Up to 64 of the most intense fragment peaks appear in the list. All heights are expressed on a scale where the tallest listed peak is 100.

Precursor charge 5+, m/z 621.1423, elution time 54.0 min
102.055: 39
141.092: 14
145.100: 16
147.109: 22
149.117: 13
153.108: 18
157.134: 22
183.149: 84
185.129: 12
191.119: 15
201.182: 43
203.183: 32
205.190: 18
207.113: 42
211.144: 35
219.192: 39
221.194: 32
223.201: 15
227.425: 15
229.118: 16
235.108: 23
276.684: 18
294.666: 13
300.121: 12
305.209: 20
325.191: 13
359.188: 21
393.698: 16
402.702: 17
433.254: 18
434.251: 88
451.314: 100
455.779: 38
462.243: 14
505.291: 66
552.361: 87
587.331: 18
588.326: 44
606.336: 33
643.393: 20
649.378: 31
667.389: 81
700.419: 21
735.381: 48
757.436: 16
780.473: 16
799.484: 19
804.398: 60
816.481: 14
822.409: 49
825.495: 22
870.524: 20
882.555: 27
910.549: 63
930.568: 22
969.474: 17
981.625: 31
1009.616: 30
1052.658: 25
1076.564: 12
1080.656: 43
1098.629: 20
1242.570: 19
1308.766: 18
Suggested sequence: (itraq8)-EATESFASDPILYRPVAVALDTK(itraq8), 0.99
Mods: an iTRAQ 8-plex tag on the N-terminus and an iTRAQ 8-plex tag on K23
Elemental formula: C126[13C]14H225N33[15N]2O43
Calculated monoisotopic mass: 3100.6906 Da
Precursor mass error: -5.0 ppm
Bond coverage: 13 of 22
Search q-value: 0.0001
Organism: Capra hircus
Measured neutral mass: 3100.675 Da
Stretches of unproven order: A7-D9, P10-I11, L12-A17, V18-A19
Interpreted peaks:
451.31 → y1
552.36 → y2
276.68 → y2++
667.39 → y3
780.47 → y4
825.50 → y12++
930.57 → y14++
434.25 → b1
505.29 → b2
606.34 → b3
735.38 → b4
822.41 → b5
969.47 → b6
1242.57 → b9
1076.56 → b17++
649.38 → y3-H2O
325.19 → y3-H2O++
816.48 → y12-H2O++
588.33 → b3-H2O
804.40 → b5-H2O
157.13 → internal AL-CO
183.15 → internal PI-CO
185.13 → internal AL
207.11 → internal SF-CO
211.14 → internal PI
229.12 → internal LD
235.11 → internal SF
433.25 → internal LYR
643.39 → internal PILYR
102.06 → immonium E
305.21 → tag ion

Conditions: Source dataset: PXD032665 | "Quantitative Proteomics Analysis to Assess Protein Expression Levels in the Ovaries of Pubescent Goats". Species sampled: Capra hircus. The digest was prepared with trypsin. MS instrument: Q Exactive HF.